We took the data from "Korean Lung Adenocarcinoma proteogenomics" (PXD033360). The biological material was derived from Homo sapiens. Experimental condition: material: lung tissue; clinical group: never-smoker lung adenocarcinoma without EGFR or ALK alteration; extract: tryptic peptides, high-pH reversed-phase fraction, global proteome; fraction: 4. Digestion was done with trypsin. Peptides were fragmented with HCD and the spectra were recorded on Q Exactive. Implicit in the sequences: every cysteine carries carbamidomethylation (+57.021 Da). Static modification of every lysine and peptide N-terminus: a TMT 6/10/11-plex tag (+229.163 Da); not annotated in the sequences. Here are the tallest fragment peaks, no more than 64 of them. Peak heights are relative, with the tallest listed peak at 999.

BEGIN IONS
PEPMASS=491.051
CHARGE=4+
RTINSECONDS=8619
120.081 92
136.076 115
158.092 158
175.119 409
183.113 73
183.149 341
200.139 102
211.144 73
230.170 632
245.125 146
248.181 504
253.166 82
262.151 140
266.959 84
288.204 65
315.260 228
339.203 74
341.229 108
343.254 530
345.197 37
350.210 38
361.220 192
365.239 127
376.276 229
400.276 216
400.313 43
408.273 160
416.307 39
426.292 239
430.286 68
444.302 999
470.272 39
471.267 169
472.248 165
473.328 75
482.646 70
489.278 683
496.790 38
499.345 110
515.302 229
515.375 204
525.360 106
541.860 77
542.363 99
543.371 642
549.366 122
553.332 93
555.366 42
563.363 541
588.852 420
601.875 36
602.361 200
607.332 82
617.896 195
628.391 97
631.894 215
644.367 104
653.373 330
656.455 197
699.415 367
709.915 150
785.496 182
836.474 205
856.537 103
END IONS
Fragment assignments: 175.119: y1; 262.151: y2; 361.220: y3; 489.278: y4; 602.361: y5; 699.415: y6; 350.210: y6++; 836.474: y7; 496.790: y8++; 553.332: y9++; 588.852: y10++; 653.373: y11++; 709.915: y12++; 343.254: b1; 444.302: b2; 543.371: b3; 656.455: b4; 785.496: b5; 856.537: b6; 563.363: b8++; 631.894: b9++; 158.092: y1-NH3; 245.125: y2-NH3; 471.267: y4-H2O; 472.248: y4-NH3; 644.367: y11-H2O++; 426.292: b2-H2O; 525.360: b3-H2O; 315.260: a1; 416.307: a2; 515.375: a3; 183.149: PI-CO internal; 211.144: PI internal; 339.203: PIQ internal; 341.229: ALR internal; 470.272: EALR internal; 230.170: cleaved tag
Proposed peptides:
1) ITVLEALRHPIQVSR [firm]
Elemental formula: C85[13C]4H154N25[15N]O23
Explained intensity: 75%
Cleavages seen: 14 of 14